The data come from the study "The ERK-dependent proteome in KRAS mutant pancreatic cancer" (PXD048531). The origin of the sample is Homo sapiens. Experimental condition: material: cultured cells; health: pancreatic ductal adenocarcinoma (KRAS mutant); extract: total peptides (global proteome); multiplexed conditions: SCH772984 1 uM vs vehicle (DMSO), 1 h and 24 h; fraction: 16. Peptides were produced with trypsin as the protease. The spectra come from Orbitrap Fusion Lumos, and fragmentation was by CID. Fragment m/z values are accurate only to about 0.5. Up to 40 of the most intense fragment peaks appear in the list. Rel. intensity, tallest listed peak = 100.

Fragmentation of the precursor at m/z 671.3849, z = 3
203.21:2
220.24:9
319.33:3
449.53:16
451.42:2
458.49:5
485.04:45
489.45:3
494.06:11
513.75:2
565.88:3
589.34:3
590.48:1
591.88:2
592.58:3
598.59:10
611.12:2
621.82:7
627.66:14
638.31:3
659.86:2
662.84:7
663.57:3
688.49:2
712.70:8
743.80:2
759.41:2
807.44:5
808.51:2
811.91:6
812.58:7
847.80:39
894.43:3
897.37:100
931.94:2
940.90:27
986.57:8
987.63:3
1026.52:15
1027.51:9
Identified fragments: 220.24 y(2); 319.33 y(3); 589.34 y(6); 688.49 y(7); 1026.52 y(11); 489.45 b(2); 986.57 b(7); 494.06 b(7)++; 627.66 b(10)++; 662.84 b(11)++; 712.70 b(12)++; 811.91 b(14)++; 847.80 b(15)++; 897.37 b(16)++; 940.90 b(17)++; 987.63 b(7) iso1; 1027.51 y(11) iso1
Call: (+304.21)-AIPDLTAPVAAVQAAVSN [fairly confident, 90%]
Modified residues: a TMTpro tag on the N-terminus
Elemental formula: C83[13C]7H151N21[15N]2O28
Mass error: +2.7 ppm
Matched intensity: 67%
Bond coverage: 9 of 17